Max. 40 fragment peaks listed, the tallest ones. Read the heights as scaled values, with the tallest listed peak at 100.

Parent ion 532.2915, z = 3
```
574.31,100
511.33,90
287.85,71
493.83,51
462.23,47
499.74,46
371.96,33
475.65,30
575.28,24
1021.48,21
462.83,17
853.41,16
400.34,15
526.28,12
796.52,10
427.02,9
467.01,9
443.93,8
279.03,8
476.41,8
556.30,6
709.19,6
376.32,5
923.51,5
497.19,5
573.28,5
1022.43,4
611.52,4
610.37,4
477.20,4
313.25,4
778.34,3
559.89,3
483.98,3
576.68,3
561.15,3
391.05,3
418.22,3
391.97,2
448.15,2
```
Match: (tmt)-QAS(ph)ISGPAPTK(tmt) 95%
PTMs: a TMT 6/10/11-plex tag on the N-terminus, phosphorylation on S3 and a TMT 6/10/11-plex tag on K11 | Elemental formula: C61[13C]8H118N15[15N]2O23P | Calculated mass: 1593.8533 Da | Mass error: -0.4 ppm | Backbone bonds with an ion: 7 of 10 | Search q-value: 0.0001 | Source protein: Synapsin-1 (Syn1, O88935) | Organism: Mus musculus | Measured neutral mass: 1593.853 Da | Order not fixed by the main ion series: Q1-I4
Peak annotations:
* 574.31 = y3
* 511.33 = b8^2
* 287.85 = y3^2
* 462.23 = b8-H3PO4^2
* 499.74 = precursor-H3PO4^3
* 371.96 = y5^2
* 475.65 = b7^2
* 575.28 = y3 isotope
* 1021.48 = b8
* 853.41 = b6
* 400.34 = y6^2
* 526.28 = precursor-H2O^3
* 796.52 = b5
* 427.02 = b7-H3PO4^2 or b6^2
* 467.01 = b7-H2O^2
* 443.93 = y7^2
* 556.30 = y3-H2O
* 709.19 = b4
* 376.32 = y1
* 923.51 = b8-H3PO4
* 1022.43 = b8 isotope
* 611.52 = b4-H3PO4
* 778.34 = b5-H2O
* 559.89 = b9^2
* 418.22 = b6-H2O^2

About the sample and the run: Sample species: Mus musculus. Conditions of this sample: material: striatum; treatment: L-DOPA; extract: phosphopeptide enrichment (Fe-NTA). The enzyme used for digestion was trypsin. The spectra come from Orbitrap Fusion, and fragmentation was by CID. The fragment scans are low resolution (about ±0.5 m/z).